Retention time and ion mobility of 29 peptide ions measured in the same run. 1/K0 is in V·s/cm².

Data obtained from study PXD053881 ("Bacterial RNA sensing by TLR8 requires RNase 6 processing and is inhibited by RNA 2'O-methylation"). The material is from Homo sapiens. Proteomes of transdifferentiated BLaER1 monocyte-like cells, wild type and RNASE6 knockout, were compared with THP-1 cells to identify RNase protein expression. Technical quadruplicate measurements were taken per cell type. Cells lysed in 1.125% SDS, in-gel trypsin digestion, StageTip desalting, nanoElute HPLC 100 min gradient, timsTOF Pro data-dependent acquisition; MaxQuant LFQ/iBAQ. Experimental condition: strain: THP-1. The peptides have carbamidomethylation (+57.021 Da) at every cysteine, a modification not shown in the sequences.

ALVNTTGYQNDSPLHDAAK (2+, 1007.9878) RT 39.8 min; 1/K0 = 1.159
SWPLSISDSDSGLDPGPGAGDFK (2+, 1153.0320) RT 79.1 min; 1/K0 = 1.249
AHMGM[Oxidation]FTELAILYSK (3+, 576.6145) RT 75.4 min; 1/K0 = 0.816
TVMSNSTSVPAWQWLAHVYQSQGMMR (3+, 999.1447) RT 87.7 min; 1/K0 = 1.049
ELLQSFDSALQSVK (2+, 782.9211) RT 78.8 min; 1/K0 = 1.086
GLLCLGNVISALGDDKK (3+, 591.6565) RT 82.6 min; 1/K0 = 0.875
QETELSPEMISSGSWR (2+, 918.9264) RT 66.6 min; 1/K0 = 1.090
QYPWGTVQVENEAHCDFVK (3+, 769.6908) RT 64.0 min; 1/K0 = 0.994
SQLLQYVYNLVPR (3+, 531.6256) RT 88.1 min; 1/K0 = 0.801
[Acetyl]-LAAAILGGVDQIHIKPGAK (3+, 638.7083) RT 73.0 min; 1/K0 = 0.921
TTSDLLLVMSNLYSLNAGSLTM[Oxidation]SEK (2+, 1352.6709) RT 93.2 min; 1/K0 = 1.382
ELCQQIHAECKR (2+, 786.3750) RT 8.8 min; 1/K0 = 1.048
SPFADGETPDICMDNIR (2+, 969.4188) RT 67.0 min; 1/K0 = 1.133
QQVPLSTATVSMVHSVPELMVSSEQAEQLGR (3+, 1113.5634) RT 84.1 min; 1/K0 = 1.103
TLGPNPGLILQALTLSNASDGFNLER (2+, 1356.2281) RT 94.6 min; 1/K0 = 1.403
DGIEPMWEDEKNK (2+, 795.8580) RT 38.9 min; 1/K0 = 1.051
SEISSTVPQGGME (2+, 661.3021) RT 38.7 min; 1/K0 = 0.911
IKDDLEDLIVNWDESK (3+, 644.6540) RT 82.1 min; 1/K0 = 0.835
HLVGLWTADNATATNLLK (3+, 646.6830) RT 71.7 min; 1/K0 = 0.864
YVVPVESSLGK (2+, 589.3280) RT 44.4 min; 1/K0 = 0.901
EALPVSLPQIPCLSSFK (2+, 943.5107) RT 87.5 min; 1/K0 = 1.136
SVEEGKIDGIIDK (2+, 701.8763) RT 34.4 min; 1/K0 = 0.999
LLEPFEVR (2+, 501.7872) RT 57.6 min; 1/K0 = 0.853
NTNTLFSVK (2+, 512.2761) RT 35.2 min; 1/K0 = 0.835
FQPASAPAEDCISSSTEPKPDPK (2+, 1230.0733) RT 35.4 min; 1/K0 = 1.263
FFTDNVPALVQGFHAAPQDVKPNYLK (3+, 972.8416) RT 78.5 min; 1/K0 = 1.038
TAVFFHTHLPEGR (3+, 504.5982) RT 36.8 min; 1/K0 = 0.798
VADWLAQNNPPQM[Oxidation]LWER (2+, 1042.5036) RT 73.8 min; 1/K0 = 1.164
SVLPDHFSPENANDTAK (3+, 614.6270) RT 38.2 min; 1/K0 = 0.856